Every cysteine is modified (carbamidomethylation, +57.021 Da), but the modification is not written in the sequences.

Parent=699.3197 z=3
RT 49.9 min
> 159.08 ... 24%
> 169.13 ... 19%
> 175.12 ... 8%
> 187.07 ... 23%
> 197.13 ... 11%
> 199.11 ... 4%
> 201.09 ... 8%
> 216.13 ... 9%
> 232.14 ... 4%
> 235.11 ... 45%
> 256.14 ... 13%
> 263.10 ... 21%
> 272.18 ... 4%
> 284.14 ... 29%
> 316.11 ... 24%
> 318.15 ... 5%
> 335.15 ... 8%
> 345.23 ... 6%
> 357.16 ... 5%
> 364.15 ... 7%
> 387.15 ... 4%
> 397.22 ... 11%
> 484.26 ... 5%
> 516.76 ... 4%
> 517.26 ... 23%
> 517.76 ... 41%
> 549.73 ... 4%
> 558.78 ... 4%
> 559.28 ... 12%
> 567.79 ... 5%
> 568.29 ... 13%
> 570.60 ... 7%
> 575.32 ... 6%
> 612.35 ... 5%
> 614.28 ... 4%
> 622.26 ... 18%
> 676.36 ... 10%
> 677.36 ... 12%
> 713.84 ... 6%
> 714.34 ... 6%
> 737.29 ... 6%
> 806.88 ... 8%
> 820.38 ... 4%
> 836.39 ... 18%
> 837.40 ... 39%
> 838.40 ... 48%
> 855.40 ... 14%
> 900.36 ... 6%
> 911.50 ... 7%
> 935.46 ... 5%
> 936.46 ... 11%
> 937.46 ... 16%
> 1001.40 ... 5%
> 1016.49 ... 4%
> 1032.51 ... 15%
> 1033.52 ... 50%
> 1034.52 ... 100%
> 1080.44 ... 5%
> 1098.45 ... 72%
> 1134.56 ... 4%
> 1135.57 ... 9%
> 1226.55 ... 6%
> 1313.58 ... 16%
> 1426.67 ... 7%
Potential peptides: {"DAEAPWLSKPTYDSAECR": "99%"}
PTMs: only the fixed ones | Molecular formula: C90H134N24O32S | Calculated mass: 2094.9317 Da | Mass error: +2.7 ppm | Matched intensity: 31%
Assignments: 159.08 a2+, 175.12 y1+, 187.07 b2+, 316.11 b3+, 335.15 y2+, 387.15 b4+, 397.22 internal-PWL, 484.26 internal-PWLS, 549.73 y9++, 612.35 internal-PWLSK, 622.26 y5+, 713.84 y12++, 714.34 y12++ 13C, 737.29 y6+, 806.88 y13++, 855.40 y14++, 900.36 y7+, 1001.40 y8+, 1080.44 y9-H2O+, 1098.45 y9+, 1226.55 y10+, 1313.58 y11+, 1426.67 y12+
Looks chimeric with: DFTPVCTTELGR, 2+, precursor 698.33. Ions: 232.14 y2+, 263.10 b2+, 345.23 y3+, 364.15 b3+, 575.32 y5+, 676.36 y6+, 836.39 y7+, 1032.51 y9+

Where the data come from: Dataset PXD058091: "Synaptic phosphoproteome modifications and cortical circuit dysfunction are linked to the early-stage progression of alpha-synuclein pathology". The sample originates from Mus musculus. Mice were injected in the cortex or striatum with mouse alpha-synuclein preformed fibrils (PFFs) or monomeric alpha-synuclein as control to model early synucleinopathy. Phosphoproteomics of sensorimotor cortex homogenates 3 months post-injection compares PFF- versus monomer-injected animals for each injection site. Recorded for this sample: strain: C57; material: sensorimotor cortex homogenate; treatment: alpha-synuclein preformed fibrils; time: 3 months post-injection; extract: phosphopeptide enrichment (PolyMAC). Cleavage enzyme: trypsin. How were the spectra acquired? On Orbitrap Fusion Lumos, using HCD.